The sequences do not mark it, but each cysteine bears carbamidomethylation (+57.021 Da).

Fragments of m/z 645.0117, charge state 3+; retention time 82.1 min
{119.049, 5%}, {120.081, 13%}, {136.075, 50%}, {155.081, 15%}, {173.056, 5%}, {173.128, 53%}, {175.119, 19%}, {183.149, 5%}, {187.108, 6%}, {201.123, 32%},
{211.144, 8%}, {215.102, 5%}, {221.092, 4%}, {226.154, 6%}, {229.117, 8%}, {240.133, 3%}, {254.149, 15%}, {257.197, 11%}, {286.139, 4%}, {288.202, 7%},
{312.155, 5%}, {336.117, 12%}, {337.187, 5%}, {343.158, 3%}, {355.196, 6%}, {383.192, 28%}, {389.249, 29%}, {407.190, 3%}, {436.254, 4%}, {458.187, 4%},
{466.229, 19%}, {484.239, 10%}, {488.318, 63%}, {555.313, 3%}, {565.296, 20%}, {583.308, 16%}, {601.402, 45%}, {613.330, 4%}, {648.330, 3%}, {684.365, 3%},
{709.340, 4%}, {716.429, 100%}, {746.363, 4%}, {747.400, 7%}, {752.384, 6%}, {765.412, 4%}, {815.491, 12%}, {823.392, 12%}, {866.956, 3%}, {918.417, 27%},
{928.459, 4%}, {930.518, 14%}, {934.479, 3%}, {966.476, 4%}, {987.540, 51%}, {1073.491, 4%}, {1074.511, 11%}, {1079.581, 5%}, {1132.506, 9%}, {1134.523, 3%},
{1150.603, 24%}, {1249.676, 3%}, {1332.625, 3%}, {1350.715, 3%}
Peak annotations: y1 at 175.119 | y2 at 288.202 | y3 at 389.249 | y4 at 488.318 | y5 at 601.402 | y6 at 716.429 | y7 at 815.491 | y8 at 930.518 | y9 at 987.540 | y10 at 1150.603 | y11 at 1249.676 | y12 at 1350.715 | y16++ at 866.956 | b2 at 201.123 | b4 at 355.196 | b6 at 583.308 | b13 at 1332.625 | b4-H2O at 337.187 | b5-H2O at 436.254 | b6-H2O at 565.296 | b8-H2O at 765.412 | a2 at 173.128 | a6 at 555.313 | internal PG at 155.081 | internal GD at 173.056 | internal LP-CO at 183.149 | internal DV-CO at 187.108 | internal LP at 211.144 | internal DV at 215.102 | internal YG at 221.092 | internal VE at 229.117 | internal PGV at 254.149 | internal GVE at 286.139 | internal YGD at 336.117 | internal PGVE at 383.192 | internal PGVET at 484.239 | immonium Y at 136.075
Suggested sequence: SLPGVETVYGDVDIVTIR
Confidence: 0.98
Formula: C86H141N21O29 | Cleavages seen: 14 of 17 | Measured neutral mass: 1932.013 Da | Order not fixed by the main ion series: S1-L2, P3-G4, V5-E6

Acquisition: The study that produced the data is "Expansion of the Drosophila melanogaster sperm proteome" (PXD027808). Source organism: Drosophila melanogaster. Sample details: strain: w1118; material: sperm from seminal vesicles; time: 7 days old; medium: cornmeal medium. Proteolysis: trypsin. These spectra were measured on Q Exactive.